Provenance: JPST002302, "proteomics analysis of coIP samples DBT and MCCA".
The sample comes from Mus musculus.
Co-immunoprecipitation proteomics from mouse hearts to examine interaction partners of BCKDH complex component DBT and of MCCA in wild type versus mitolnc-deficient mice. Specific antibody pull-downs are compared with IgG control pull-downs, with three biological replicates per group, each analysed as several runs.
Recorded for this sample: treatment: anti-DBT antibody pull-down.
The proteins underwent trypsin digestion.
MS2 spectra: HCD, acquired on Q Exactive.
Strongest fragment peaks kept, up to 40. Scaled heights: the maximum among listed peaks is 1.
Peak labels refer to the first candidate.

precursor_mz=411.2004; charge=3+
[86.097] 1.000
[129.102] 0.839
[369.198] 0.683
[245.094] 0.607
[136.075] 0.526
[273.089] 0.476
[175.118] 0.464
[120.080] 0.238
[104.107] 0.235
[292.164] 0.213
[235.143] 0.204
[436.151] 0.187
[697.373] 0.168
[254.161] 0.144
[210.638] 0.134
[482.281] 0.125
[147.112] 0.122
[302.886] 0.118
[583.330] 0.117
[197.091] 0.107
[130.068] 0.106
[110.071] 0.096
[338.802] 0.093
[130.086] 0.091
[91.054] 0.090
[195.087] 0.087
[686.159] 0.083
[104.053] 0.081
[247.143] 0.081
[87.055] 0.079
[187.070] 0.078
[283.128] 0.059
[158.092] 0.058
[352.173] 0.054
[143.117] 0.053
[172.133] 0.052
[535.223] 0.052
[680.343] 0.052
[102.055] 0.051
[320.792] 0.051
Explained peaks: y1 +R 175.118, y3 +GH 369.198, y4 +I 482.281, y5 +T 583.330, y5^2+ 292.164, y6 +N 697.373, b2 +[Delta:H(2)C(2)]-DM 273.089, b3 +Y 436.151, b4 +V 535.223, y1-NH3 158.092, y3-NH3 352.173, y6-NH3 680.343, a2 245.094, internal GH 195.087, immonium L/I 86.097, immonium N 87.055, immonium M 104.053, immonium H 110.071, immonium Y 136.075
Rank 1: [Delta:H(2)C(2)]-DMYVNTIGHR - strong
Mass error: -1.8 ppm
Explained intensity: 63%
Backbone bonds with an ion: 7 of 9
Protein match: Enoyl-CoA delta isomerase 1, mitochondrial (Eci1, P42125)
Position in protein: 178-187
Precursor neutral mass: 1230.579 Da
Order not shown by the fragments: D1-M2, G8-H9